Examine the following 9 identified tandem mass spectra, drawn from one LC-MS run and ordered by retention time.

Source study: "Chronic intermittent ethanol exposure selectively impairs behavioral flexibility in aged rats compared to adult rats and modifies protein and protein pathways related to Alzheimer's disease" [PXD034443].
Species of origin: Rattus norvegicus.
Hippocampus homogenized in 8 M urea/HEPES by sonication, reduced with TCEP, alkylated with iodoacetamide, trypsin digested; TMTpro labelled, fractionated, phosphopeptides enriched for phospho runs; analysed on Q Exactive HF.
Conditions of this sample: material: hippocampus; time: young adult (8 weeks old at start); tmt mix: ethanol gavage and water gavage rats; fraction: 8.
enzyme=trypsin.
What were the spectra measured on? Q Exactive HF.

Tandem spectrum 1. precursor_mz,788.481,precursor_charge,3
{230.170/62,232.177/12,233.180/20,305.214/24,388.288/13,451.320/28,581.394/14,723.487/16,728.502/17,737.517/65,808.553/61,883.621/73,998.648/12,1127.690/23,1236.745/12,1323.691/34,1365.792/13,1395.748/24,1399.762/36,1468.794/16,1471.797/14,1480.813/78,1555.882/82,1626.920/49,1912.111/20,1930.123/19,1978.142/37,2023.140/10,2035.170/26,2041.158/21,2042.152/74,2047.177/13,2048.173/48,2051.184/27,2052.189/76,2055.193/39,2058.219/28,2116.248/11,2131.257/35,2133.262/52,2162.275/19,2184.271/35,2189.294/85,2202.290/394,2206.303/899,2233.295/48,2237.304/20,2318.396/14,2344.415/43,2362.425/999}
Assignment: [+304.2071]-K[+304.2071]APTTEEDK[+304.2071]K[+304.2071] (confidence 90%)
Share of listed intensity explained: 13% | Species: Rattus norvegicus
Peak identities:
{230.170/62 none,232.177/12 none,233.180/20 none,305.214/24 cleaved tag,388.288/13 none,451.320/28 y1,581.394/14 none,723.487/16 none,728.502/17 none,737.517/65 b1,808.553/61 b2,883.621/73 y2,998.648/12 y3,1127.690/23 y4,1236.745/12 b6,1323.691/34 none,1365.792/13 b7,1395.748/24 none,1399.762/36 none,1468.794/16 none,1471.797/14 none,1480.813/78 b8,1555.882/82 y8,1626.920/49 y9,1912.111/20 none,1930.123/19 none,1978.142/37 none,2023.140/10 none,2035.170/26 none,2041.158/21 none,2042.152/74 none,2047.177/13 none,2048.173/48 none,2051.184/27 none,2052.189/76 none,2055.193/39 none,2058.219/28 none,2116.248/11 none,2131.257/35 none,2133.262/52 none,2162.275/19 none,2184.271/35 none,2189.294/85 none,2202.290/394 none,2206.303/899 none,2233.295/48 none,2237.304/20 none,2318.396/14 none,2344.415/43 none,2362.425/999 none}

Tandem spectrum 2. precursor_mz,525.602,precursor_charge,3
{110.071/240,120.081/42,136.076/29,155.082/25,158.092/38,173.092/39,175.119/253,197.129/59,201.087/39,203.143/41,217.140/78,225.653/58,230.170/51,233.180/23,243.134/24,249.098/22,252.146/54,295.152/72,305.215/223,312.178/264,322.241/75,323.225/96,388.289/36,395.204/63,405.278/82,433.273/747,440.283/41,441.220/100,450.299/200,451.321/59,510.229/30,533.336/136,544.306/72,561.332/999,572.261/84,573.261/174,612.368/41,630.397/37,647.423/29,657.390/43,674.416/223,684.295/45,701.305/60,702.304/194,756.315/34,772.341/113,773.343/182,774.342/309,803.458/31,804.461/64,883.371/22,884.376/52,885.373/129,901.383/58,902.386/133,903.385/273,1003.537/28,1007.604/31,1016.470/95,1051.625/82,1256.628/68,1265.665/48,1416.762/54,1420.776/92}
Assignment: [+304.2071]-QQLEAEMEHR (confidence 99%)
Share of listed intensity explained: 55% | Species: Rattus norvegicus
Peak identities:
{110.071/240 immonium H,120.081/42 none,136.076/29 none,155.082/25 none,158.092/38 y1-NH3,173.092/39 internal-EA-CO,175.119/253 y1,197.129/59 none,201.087/39 internal-EA,203.143/41 none,217.140/78 none,225.653/58 none,230.170/51 none,233.180/23 none,243.134/24 internal-LE,249.098/22 none,252.146/54 none,295.152/72 y2-NH3,305.215/223 cleaved tag,312.178/264 y2,322.241/75 none,323.225/96 none,388.289/36 none,395.204/63 none,405.278/82 a1,433.273/747 b1,440.283/41 none,441.220/100 y3,450.299/200 none,451.321/59 none,510.229/30 none,533.336/136 a2,544.306/72 b2-NH3,561.332/999 b2,572.261/84 y4,573.261/174 none,612.368/41 none,630.397/37 none,647.423/29 none,657.390/43 b3-NH3,674.416/223 b3,684.295/45 none,701.305/60 y5,702.304/194 none,756.315/34 none,772.341/113 y6,773.343/182 none,774.342/309 none,803.458/31 b4,804.461/64 none,883.371/22 y7-H2O,884.376/52 none,885.373/129 none,901.383/58 y7,902.386/133 none,903.385/273 none,1003.537/28 b6,1007.604/31 none,1016.470/95 none,1051.625/82 none,1256.628/68 none,1265.665/48 none,1416.762/54 none,1420.776/92 none}

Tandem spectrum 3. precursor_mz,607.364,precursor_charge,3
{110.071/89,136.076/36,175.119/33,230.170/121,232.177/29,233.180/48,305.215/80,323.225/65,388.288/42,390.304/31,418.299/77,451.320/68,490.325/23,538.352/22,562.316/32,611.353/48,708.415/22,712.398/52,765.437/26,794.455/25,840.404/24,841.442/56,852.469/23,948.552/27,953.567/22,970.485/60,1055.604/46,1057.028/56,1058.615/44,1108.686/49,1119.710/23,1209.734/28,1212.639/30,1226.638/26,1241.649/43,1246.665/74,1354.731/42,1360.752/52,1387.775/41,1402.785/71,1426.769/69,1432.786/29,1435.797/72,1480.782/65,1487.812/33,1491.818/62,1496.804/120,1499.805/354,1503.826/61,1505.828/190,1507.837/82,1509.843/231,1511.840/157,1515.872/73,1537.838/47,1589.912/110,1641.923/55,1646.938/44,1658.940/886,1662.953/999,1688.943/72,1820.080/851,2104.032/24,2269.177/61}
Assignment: [+304.2071]-IK[+304.2071]EETC[+57.0215]K[+304.2071] (confidence 90%)
Share of listed intensity explained: 23% | Species: Rattus norvegicus
Peak identities:
{110.071/89 none,136.076/36 none,175.119/33 none,230.170/121 none,232.177/29 none,233.180/48 none,305.215/80 cleaved tag,323.225/65 none,388.288/42 none,390.304/31 a1,418.299/77 b1,451.320/68 y1,490.325/23 b3^2,538.352/22 none,562.316/32 none,611.353/48 y2,708.415/22 none,712.398/52 y3,765.437/26 none,794.455/25 none,840.404/24 none,841.442/56 y4,852.469/23 none,948.552/27 none,953.567/22 none,970.485/60 y5,1055.604/46 none,1057.028/56 none,1058.615/44 none,1108.686/49 b4,1119.710/23 none,1209.734/28 b5,1212.639/30 none,1226.638/26 none,1241.649/43 none,1246.665/74 none,1354.731/42 none,1360.752/52 none,1387.775/41 none,1402.785/71 y6,1426.769/69 none,1432.786/29 none,1435.797/72 none,1480.782/65 none,1487.812/33 none,1491.818/62 none,1496.804/120 none,1499.805/354 none,1503.826/61 none,1505.828/190 none,1507.837/82 none,1509.843/231 none,1511.840/157 none,1515.872/73 none,1537.838/47 none,1589.912/110 none,1641.923/55 none,1646.938/44 none,1658.940/886 none,1662.953/999 none,1688.943/72 none,1820.080/851 p,2104.032/24 none,2269.177/61 none}

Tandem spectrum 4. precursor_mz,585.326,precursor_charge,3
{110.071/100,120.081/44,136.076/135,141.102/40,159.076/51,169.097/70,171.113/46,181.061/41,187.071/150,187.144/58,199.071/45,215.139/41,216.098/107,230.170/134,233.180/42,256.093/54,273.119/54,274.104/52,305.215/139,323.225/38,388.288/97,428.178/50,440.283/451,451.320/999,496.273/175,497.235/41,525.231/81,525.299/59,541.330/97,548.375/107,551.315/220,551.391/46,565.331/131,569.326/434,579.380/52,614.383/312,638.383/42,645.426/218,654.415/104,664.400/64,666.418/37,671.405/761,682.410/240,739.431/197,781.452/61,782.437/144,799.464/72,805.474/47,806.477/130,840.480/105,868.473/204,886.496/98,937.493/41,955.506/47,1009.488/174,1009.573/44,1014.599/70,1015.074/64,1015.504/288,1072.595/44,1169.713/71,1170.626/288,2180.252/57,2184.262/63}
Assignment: [+304.2071]-YTLGESQGYK[+304.2071] (confidence 99%)
Share of listed intensity explained: 65% | Species: Rattus norvegicus
Peak identities:
{110.071/100 none,120.081/44 none,136.076/135 immonium Y,141.102/40 none,159.076/51 internal-GE-CO,169.097/70 none,171.113/46 internal-LG,181.061/41 none,187.071/150 internal-GE,187.144/58 internal-TL-CO,199.071/45 none,215.139/41 internal-TL,216.098/107 internal-SQ,230.170/134 none,233.180/42 none,256.093/54 internal-GES-H2O,273.119/54 internal-SQG,274.104/52 internal-GES,305.215/139 cleaved tag,323.225/38 none,388.288/97 none,428.178/50 none,440.283/451 a1,451.320/999 y1,496.273/175 none,497.235/41 none,525.231/81 none,525.299/59 none,541.330/97 a2,548.375/107 none,551.315/220 b2-H2O,551.391/46 none,565.331/131 none,569.326/434 b2,579.380/52 none,614.383/312 y2,638.383/42 none,645.426/218 none,654.415/104 a3,664.400/64 b3-H2O,666.418/37 none,671.405/761 y3,682.410/240 b3,739.431/197 b4,781.452/61 y4-H2O,782.437/144 y4-NH3,799.464/72 y4,805.474/47 none,806.477/130 none,840.480/105 a5,868.473/204 b5,886.496/98 y5,937.493/41 b6-H2O,955.506/47 b6,1009.488/174 none,1009.573/44 none,1014.599/70 none,1015.074/64 none,1015.504/288 none,1072.595/44 none,1169.713/71 none,1170.626/288 none,2180.252/57 none,2184.262/63 none}

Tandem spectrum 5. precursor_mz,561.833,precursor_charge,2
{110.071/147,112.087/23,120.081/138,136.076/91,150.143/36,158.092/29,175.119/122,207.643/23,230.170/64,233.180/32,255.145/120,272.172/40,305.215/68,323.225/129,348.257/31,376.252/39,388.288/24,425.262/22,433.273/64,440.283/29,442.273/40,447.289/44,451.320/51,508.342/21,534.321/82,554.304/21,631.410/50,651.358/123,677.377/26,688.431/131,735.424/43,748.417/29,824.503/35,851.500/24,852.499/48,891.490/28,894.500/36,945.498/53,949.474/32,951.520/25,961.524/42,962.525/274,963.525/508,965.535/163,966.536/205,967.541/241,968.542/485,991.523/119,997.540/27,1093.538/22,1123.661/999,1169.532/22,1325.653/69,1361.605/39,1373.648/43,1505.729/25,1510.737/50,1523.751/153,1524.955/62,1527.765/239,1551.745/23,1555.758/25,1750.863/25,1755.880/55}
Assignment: [+304.2071]-AALAGYPR (confidence 90%)
Share of listed intensity explained: 13% | Species: Rattus norvegicus
Peak identities:
{110.071/147 none,112.087/23 immonium R-NH3,120.081/138 none,136.076/91 immonium Y,150.143/36 none,158.092/29 y1-NH3,175.119/122 y1,207.643/23 none,230.170/64 none,233.180/32 none,255.145/120 y2-NH3,272.172/40 y2,305.215/68 cleaved tag,323.225/129 none,348.257/31 a1,376.252/39 b1,388.288/24 none,425.262/22 none,433.273/64 none,440.283/29 none,442.273/40 none,447.289/44 b2,451.320/51 none,508.342/21 none,534.321/82 none,554.304/21 none,631.410/50 b4,651.358/123 none,677.377/26 none,688.431/131 b5,735.424/43 none,748.417/29 none,824.503/35 none,851.500/24 b6,852.499/48 none,891.490/28 none,894.500/36 none,945.498/53 none,949.474/32 none,951.520/25 none,961.524/42 none,962.525/274 none,963.525/508 none,965.535/163 none,966.536/205 none,967.541/241 none,968.542/485 none,991.523/119 none,997.540/27 none,1093.538/22 none,1123.661/999 none,1169.532/22 none,1325.653/69 none,1361.605/39 none,1373.648/43 none,1505.729/25 none,1510.737/50 none,1523.751/153 none,1524.955/62 none,1527.765/239 none,1551.745/23 none,1555.758/25 none,1750.863/25 none,1755.880/55 none}

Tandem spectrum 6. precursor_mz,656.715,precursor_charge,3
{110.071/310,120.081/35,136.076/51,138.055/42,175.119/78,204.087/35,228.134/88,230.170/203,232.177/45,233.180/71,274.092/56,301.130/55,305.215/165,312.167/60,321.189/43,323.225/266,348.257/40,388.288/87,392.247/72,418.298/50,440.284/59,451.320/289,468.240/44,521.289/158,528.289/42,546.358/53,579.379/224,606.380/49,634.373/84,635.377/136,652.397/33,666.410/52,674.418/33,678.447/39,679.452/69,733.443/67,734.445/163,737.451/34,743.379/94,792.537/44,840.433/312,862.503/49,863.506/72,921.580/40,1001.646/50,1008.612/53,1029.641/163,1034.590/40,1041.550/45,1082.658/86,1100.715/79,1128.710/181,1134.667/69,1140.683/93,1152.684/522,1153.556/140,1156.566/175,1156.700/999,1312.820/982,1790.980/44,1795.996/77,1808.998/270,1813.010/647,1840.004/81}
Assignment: [+304.2071]-ARPVSLTVPSQAGAPGR (confidence 90%)
Share of listed intensity explained: 14% | Species: Rattus norvegicus
Peak identities:
{110.071/310 none,120.081/35 none,136.076/51 none,138.055/42 none,175.119/78 y1,204.087/35 none,228.134/88 none,230.170/203 none,232.177/45 none,233.180/71 none,274.092/56 none,301.130/55 none,305.215/165 cleaved tag,312.167/60 y3-NH3,321.189/43 none,323.225/266 none,348.257/40 a1,388.288/87 none,392.247/72 none,418.298/50 none,440.284/59 none,451.320/289 none,468.240/44 none,521.289/158 none,528.289/42 y6,546.358/53 none,579.379/224 none,606.380/49 none,634.373/84 none,635.377/136 none,652.397/33 none,666.410/52 none,674.418/33 none,678.447/39 none,679.452/69 none,733.443/67 none,734.445/163 none,737.451/34 none,743.379/94 y8,792.537/44 none,840.433/312 y9,862.503/49 none,863.506/72 none,921.580/40 none,1001.646/50 a7,1008.612/53 none,1029.641/163 b7,1034.590/40 none,1041.550/45 none,1082.658/86 none,1100.715/79 a8,1128.710/181 b8,1134.667/69 none,1140.683/93 none,1152.684/522 none,1153.556/140 none,1156.566/175 none,1156.700/999 none,1312.820/982 none,1790.980/44 none,1795.996/77 none,1808.998/270 none,1813.010/647 none,1840.004/81 none}

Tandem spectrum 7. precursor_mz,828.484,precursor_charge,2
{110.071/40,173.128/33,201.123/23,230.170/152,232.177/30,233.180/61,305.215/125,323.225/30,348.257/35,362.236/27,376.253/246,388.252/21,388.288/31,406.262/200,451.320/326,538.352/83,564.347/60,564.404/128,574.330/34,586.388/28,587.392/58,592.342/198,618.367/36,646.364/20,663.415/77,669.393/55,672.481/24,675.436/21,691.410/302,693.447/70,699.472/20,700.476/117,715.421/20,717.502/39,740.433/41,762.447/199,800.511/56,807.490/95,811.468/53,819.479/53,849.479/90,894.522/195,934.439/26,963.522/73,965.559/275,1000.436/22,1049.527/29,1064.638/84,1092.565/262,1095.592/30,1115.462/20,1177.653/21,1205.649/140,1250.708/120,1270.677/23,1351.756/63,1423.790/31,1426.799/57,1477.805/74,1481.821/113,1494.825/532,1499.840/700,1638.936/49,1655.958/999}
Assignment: [+304.2071]-TWVASNEIK[+304.2071] (confidence 99%)
Share of listed intensity explained: 56% | Species: Rattus norvegicus
Peak identities:
{110.071/40 none,173.128/33 none,201.123/23 none,230.170/152 none,232.177/30 none,233.180/61 none,305.215/125 cleaved tag,323.225/30 none,348.257/35 none,362.236/27 none,376.253/246 none,388.252/21 none,388.288/31 none,406.262/200 b1,451.320/326 y1,538.352/83 none,564.347/60 a2,564.404/128 y2,574.330/34 b2-H2O,586.388/28 none,587.392/58 none,592.342/198 b2,618.367/36 none,646.364/20 none,663.415/77 a3,669.393/55 none,672.481/24 none,675.436/21 y3-H2O,691.410/302 b3,693.447/70 y3,699.472/20 none,700.476/117 none,715.421/20 none,717.502/39 none,740.433/41 none,762.447/199 b4,800.511/56 none,807.490/95 y4,811.468/53 none,819.479/53 p-H2O^2,849.479/90 b5,894.522/195 y5,934.439/26 none,963.522/73 b6,965.559/275 y6,1000.436/22 none,1049.527/29 none,1064.638/84 none,1092.565/262 b7,1095.592/30 none,1115.462/20 none,1177.653/21 a8,1205.649/140 b8,1250.708/120 y8,1270.677/23 none,1351.756/63 none,1423.790/31 none,1426.799/57 none,1477.805/74 none,1481.821/113 none,1494.825/532 none,1499.840/700 none,1638.936/49 none,1655.958/999 p}

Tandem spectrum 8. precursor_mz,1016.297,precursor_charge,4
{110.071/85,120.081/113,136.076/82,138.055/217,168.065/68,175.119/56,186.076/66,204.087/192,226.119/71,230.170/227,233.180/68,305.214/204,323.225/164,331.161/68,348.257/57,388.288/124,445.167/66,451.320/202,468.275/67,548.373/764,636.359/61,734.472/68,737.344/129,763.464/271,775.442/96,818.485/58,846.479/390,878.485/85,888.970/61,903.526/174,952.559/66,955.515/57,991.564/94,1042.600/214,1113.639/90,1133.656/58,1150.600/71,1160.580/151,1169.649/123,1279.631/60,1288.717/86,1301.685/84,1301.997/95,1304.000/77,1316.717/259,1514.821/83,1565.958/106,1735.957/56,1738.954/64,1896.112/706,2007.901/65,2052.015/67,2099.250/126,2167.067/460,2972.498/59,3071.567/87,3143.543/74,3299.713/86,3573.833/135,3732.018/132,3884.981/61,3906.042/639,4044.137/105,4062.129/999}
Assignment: [+304.2071]-GEMDK[+304.2071]FPTFNFEDPK[+304.2071]FEVLDK[+304.2071]PQS (confidence 90%)
Share of listed intensity explained: 30% | Species: Rattus norvegicus
Peak identities:
{110.071/85 none,120.081/113 immonium F,136.076/82 none,138.055/217 none,168.065/68 none,175.119/56 none,186.076/66 none,204.087/192 none,226.119/71 none,230.170/227 none,233.180/68 none,305.214/204 cleaved tag,323.225/164 none,331.161/68 y3,348.257/57 none,388.288/124 none,445.167/66 none,451.320/202 none,468.275/67 none,548.373/764 none,636.359/61 none,734.472/68 none,737.344/129 b4,763.464/271 y4,775.442/96 none,818.485/58 none,846.479/390 none,878.485/85 y5,888.970/61 none,903.526/174 none,952.559/66 none,955.515/57 none,991.564/94 y6,1042.600/214 none,1113.639/90 none,1133.656/58 none,1150.600/71 none,1160.580/151 none,1169.649/123 b5,1279.631/60 none,1288.717/86 a6,1301.685/84 none,1301.997/95 none,1304.000/77 none,1316.717/259 b6,1514.821/83 b8,1565.958/106 none,1735.957/56 none,1738.954/64 none,1896.112/706 y11,2007.901/65 none,2052.015/67 none,2099.250/126 none,2167.067/460 b13,2972.498/59 none,3071.567/87 b18,3143.543/74 none,3299.713/86 b20,3573.833/135 none,3732.018/132 b21,3884.981/61 none,3906.042/639 none,4044.137/105 none,4062.129/999 none}

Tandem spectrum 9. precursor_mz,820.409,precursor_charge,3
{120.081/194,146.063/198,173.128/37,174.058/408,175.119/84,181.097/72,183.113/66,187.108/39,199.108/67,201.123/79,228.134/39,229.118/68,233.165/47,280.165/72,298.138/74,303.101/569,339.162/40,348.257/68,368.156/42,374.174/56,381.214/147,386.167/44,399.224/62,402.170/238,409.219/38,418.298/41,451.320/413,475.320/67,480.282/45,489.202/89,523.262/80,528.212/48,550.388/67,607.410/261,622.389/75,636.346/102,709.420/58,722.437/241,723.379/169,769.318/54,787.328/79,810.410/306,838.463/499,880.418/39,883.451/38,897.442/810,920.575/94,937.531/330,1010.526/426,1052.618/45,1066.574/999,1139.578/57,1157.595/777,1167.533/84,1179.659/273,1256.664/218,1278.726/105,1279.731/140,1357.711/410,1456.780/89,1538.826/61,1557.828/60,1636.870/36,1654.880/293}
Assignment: [+42.0106]-MEVSGTSAPTVTVFISSSLNSFR (confidence 99%)
Share of listed intensity explained: 59%
Peak identities:
{120.081/194 immonium F,146.063/198 a1,173.128/37 internal-TV-CO,174.058/408 b1,175.119/84 y1,181.097/72 internal-PT-H2O,183.113/66 internal-TV-H2O,187.108/39 internal-VS,199.108/67 internal-PT,201.123/79 internal-TV,228.134/39 internal-LN,229.118/68 internal-EV,233.165/47 none,280.165/72 none,298.138/74 none,303.101/569 b2,339.162/40 none,348.257/68 none,368.156/42 none,374.174/56 a3,381.214/147 none,386.167/44 none,399.224/62 internal-PTVT,402.170/238 b3,409.219/38 y3,418.298/41 none,451.320/413 none,475.320/67 none,480.282/45 none,489.202/89 b4,523.262/80 y4,528.212/48 b5-H2O,550.388/67 none,607.410/261 none,622.389/75 none,636.346/102 y5,709.420/58 none,722.437/241 none,723.379/169 y6,769.318/54 none,787.328/79 b8-H2O,810.410/306 y7,838.463/499 none,880.418/39 y8-NH3,883.451/38 none,897.442/810 y8,920.575/94 none,937.531/330 none,1010.526/426 y9,1052.618/45 none,1066.574/999 none,1139.578/57 y10-H2O,1157.595/777 y10,1167.533/84 none,1179.659/273 none,1256.664/218 y11,1278.726/105 none,1279.731/140 none,1357.711/410 y12,1456.780/89 y13,1538.826/61 none,1557.828/60 y14,1636.870/36 y15-H2O,1654.880/293 y15}
Probably mixed in: [+304.2071]-LGFSEVELVQMVVDGVK[+304.2071], charge 3, m/z 819.80; its peaks: 451.320 [y1], 475.320 [b2], 550.388 [y2], 607.410 [y3], 622.389 [b3], 709.420 [b4], 722.437 [y4], 838.463 [b5], 920.575 [y6], 937.531 [b6], 1066.574 [b7], 1179.659 [b8], 1278.726 [b9]